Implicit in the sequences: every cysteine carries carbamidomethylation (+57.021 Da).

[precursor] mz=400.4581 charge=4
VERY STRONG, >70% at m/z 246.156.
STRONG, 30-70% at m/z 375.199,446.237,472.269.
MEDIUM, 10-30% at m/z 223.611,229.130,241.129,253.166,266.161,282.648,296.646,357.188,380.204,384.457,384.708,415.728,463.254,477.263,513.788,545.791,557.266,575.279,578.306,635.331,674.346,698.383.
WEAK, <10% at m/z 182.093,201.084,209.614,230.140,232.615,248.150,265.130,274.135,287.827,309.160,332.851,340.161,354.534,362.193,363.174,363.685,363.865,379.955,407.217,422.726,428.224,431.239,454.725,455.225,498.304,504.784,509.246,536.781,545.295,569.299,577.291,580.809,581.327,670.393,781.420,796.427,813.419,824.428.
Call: HKNEM[+15.9949]LRVEAEAR [confident, 99%]
Formula: C65H111N23O22S
Calculated monoisotopic mass: 1597.7995 Da
Precursor mass error: +2.4 ppm
Taxon: Homo sapiens
Observed mass: 1597.803 Da
Order not fixed by the main ion series: H1-K2, A12-R13
Ions assigned:
y2+ 246.156
y3+ 375.199
y4+ 446.237
y5+ 575.279
y6+ 674.346
y7++ 415.728
y8++ 472.269
y9++ 545.791
b2+ 266.161
b3+ 380.204
b4+ 509.246
b7+++ 309.160
b9++ 577.291
y2-NH3+ 229.130
y3-H2O+ 357.188
y4-H2O+ 428.224
y5-H2O+ 557.266
y7-NH3+ 813.419
y7-NH3++ 407.217
y9-CH4SO++ 513.788
y9-H2O++ 536.781
b2-H2O+ 248.150
b3-H2O+ 362.193
b3-NH3+ 363.174
b3-NH3++ 182.093
b7-NH3++ 454.725
p-CH4SO++++ 384.457
int. LRVE 498.304
p-CH4SO++++ iso1 384.708

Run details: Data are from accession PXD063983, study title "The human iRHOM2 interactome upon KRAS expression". Taxon: Homo sapiens. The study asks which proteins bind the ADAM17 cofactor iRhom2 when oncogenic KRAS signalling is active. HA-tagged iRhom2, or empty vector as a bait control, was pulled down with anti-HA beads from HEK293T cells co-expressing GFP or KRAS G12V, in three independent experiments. Recorded for this sample: material: cells (anti-HA immunoprecipitate); genotype: empty vector; treatment: KRAS G12V expression; medium: DMEM high glucose with 10% FBS; extract: anti-HA pull-down, on-bead tryptic digest. The protein sample was treated with trypsin for digestion. How were the spectra acquired? On Q Exactive, using HCD.